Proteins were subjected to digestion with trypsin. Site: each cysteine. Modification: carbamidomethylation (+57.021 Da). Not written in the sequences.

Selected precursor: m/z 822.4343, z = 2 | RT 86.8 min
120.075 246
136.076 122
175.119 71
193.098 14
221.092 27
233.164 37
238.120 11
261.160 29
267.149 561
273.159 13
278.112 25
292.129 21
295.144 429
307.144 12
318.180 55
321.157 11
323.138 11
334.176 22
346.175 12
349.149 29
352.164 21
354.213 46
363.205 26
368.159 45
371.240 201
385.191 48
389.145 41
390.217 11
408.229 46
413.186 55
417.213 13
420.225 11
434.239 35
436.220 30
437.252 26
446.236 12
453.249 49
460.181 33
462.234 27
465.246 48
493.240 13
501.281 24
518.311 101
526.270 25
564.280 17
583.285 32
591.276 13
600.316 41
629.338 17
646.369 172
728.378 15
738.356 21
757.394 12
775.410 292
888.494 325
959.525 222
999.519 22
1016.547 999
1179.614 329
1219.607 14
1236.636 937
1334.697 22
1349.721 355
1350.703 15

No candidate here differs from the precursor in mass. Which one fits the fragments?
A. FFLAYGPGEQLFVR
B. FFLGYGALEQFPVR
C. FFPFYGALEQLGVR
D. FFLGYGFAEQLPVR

It is B, FFLGYGALEQFPVR. Totals of matched b and y ions: 5 for A, 14 for B, 3 for C and 10 for D.

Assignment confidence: confident
Ions assigned:
y9	1016.547
y11	1236.636
a2	267.149
b2	295.144
y12	1349.721
y10	1179.614
y7	888.494
y6	775.410
y8	959.525
y3	371.240
y5	646.369
immonium Y	136.076
y4	518.311
y1	175.119
int. FLG	318.180
b4	465.246
y3-NH3	354.213
b3	408.229
int. FL-CO	233.164
int. GYGA	349.149
int. FL	261.160
int. GY	221.092
a4	437.252
int. GYG	278.112
y4-NH3	501.281
int. LGY	334.176
y9-NH3	999.519
b7-H2O	738.356
int. YGA	292.129
y5-NH3	629.338
int. GY-CO	193.098
y11-NH3	1219.607
y6-H2O	757.394
b3-H2O	390.217